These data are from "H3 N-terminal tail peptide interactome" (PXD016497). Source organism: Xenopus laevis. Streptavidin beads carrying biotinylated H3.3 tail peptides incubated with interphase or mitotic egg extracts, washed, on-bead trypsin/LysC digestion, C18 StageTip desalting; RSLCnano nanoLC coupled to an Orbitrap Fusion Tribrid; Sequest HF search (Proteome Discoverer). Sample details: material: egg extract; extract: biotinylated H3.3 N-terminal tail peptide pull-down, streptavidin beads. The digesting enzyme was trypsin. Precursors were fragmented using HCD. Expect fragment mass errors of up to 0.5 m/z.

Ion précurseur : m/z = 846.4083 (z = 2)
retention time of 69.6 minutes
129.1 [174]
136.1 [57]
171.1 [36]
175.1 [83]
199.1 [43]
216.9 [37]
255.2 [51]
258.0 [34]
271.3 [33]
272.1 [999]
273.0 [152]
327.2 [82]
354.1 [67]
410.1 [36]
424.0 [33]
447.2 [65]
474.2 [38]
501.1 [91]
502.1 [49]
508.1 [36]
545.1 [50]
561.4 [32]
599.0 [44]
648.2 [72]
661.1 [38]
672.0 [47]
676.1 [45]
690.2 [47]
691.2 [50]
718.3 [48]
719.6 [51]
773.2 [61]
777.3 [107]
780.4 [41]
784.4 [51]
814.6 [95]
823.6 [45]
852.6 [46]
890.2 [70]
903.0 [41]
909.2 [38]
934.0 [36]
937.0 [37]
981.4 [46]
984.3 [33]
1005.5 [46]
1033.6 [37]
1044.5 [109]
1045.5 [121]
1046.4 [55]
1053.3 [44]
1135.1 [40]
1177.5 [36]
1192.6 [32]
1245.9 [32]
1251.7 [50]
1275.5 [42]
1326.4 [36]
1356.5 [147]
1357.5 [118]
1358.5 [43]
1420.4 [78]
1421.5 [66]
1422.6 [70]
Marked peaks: 136.1 (Y immonium); 175.1 (y1+); 272.1 (y2+); 354.1 (b3+); 474.2 (y8++); 501.1 (b4+); 648.2 (b5+); 718.3 (y6+); 1044.5 (y9+); 1045.5 (b9+); 1046.4 (b9+ M+1)
Best hit: [Gln->pyro-Glu]-QIEFM[Oxidation]PTKAPYDPR
Probability: 99%
Also possible: none found
Molecular formula: C77H114N18O23S; Calculated mass: 1690.8025 Da; Error: -0.3 ppm; Bonds covered: 8 of 13; Organism: Xenopus laevis; Precursor neutral mass: 1690.802 Da; Order not fixed by the main ion series: Q1-E3, T7-K8, P10-D12